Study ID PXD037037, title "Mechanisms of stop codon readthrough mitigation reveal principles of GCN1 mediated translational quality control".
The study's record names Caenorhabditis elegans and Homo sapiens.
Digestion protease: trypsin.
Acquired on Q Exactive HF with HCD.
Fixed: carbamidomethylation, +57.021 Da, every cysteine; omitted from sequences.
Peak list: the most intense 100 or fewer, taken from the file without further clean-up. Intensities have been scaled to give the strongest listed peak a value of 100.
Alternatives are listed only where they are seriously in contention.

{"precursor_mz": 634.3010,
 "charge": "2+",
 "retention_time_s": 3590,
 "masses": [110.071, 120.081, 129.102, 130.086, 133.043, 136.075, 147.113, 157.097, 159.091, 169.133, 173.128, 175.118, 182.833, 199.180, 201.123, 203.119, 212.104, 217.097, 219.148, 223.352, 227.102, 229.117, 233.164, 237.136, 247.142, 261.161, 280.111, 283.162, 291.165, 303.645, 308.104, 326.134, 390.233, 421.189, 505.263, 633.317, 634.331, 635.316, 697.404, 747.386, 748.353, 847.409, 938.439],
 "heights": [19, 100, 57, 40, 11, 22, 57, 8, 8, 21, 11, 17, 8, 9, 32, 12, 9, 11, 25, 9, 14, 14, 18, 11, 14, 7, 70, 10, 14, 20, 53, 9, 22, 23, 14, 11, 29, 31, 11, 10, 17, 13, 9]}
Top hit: CFIVGADN[+0.9840]VGSK
Probability: 99%
Alternatives: none
Theoretical neutral mass: 1266.5914 Da; Precursor mass error: -3.1 ppm; Bonds covered: 7 of 11; Residues whose order the peaks leave open: C1-F2, G5-D7, G10-S11
Peak identities: 120.081 (imm. F); 280.111 (a2+); 129.102 (y1-H2O+); 147.113 (y1+); 308.104 (b2+); 130.086 (y1-NH3+); 421.189 (b3+); 390.233 (y4+); 233.164 (internal-FI-CO); 748.353 (y8+); 505.263 (y5+); 291.165 (y3+); 847.409 (y9+); 133.043 (a1+); 157.097 (internal-VG); 261.161 (internal-FI)